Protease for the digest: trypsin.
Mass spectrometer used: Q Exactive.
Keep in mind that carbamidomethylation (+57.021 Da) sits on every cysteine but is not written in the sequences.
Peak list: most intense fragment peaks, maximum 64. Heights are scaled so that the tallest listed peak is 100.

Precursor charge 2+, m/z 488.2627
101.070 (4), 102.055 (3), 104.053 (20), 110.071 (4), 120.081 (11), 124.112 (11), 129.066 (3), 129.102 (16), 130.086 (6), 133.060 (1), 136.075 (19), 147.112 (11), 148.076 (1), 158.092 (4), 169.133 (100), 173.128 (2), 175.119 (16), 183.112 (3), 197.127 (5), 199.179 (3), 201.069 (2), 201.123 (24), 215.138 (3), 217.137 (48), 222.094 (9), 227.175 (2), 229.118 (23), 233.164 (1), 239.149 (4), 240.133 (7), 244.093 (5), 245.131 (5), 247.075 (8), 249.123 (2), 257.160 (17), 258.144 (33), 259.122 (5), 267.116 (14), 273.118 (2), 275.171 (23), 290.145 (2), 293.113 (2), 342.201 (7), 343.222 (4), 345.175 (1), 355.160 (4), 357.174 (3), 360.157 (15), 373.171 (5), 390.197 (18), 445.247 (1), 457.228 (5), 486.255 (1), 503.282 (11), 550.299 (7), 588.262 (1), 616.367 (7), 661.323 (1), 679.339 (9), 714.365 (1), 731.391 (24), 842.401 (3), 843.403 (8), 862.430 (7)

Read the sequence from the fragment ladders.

With m/z 488.2627 and charge 2+, the precursor has a neutral mass of 974.511 Da.

y ladder (C-terminus first), start = water + proton (19.018):
y1 147.112: +128.094 = K
y2 275.171: +128.059 = Q
y3 390.197: +115.026 = D
y4 503.282: +113.085 = L/I
y5 616.367: +113.085 = L/I
y6 731.391: +115.024 = D
y7 862.430: +131.039 = M
Last y ion to MH+: 113.09 = L/I

b series, N-terminal end first, starting from the mass of a proton (1.007):
b2 245.131: +244.124 = tentatively F + P, or L/I + M, order unknown
b3 360.157: +115.026 = D

This spectrum was matched to LMDILDQK, which has a computed mass of 974.511 Da. These steps cannot tell L from I.

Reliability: secure, 99%
Annotation: Q immonium (101.07) | M immonium (104.05) | y1-H2O (129.10) | y1-NH3 (130.09) | y1 (147.11) | a2 (217.14) | b2 (245.13) | y2-H2O (257.16) | y2-NH3 (258.14) | y2 (275.17) | internal DIL (342.20) | internal LDQ (357.17) | b3 (360.16) | y3-NH3 (373.17) | y3 (390.20) | internal DILD (457.23) | y4-NH3 (486.26) | y4 (503.28) | y5 (616.37) | y6-NH3 (714.37) | y6 (731.39) | y7 (862.43)